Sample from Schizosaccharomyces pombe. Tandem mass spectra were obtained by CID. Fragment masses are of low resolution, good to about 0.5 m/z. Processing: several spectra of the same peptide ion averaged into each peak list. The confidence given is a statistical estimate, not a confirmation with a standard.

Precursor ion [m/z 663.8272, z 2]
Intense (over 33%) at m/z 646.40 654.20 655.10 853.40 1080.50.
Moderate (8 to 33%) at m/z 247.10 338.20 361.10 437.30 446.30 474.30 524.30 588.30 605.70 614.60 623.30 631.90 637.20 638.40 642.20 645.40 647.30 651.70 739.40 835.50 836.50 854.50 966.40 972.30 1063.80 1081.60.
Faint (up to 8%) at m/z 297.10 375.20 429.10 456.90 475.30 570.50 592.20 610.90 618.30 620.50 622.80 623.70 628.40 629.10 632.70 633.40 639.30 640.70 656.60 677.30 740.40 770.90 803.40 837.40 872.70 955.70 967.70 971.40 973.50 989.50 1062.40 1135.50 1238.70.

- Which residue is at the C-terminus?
  That is arginine (R).

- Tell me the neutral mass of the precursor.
  (m/z − 1.00728) × 2 = 1325.640 Da.

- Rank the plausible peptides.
  VM[Oxidation]NINTNSVYR (0.99)

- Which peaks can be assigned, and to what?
  338.20 is y2, 437.30 is y3, 524.30 is y4, 638.40 is y5, 739.40 is y6, 853.40 is y7, 966.40 is y8, 1080.50 is y9, 614.60 is y10(2+), 247.10 is b2, 361.10 is b3, 474.30 is b4, 588.30 is b5, 803.40 is b7, 989.50 is b9, 835.50 is y7-H2O, 971.40 is b9-H2O, 1135.50 is b10-NH3, 446.30 is a4, 655.10 is precursor-H2O(2+), 475.30 is b4 isotope, 639.30 is y5 isotope, 740.40 is y6 isotope, 854.50 is y7 isotope, 1081.60 is y9 isotope

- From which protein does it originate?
  Uncharacterized oxidoreductase C1739.08c (SPCC1739.08c, O74470), residues 125 to 135.

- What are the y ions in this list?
  y2, y3, y4, y5, y6, y7, y8, y9 and y10.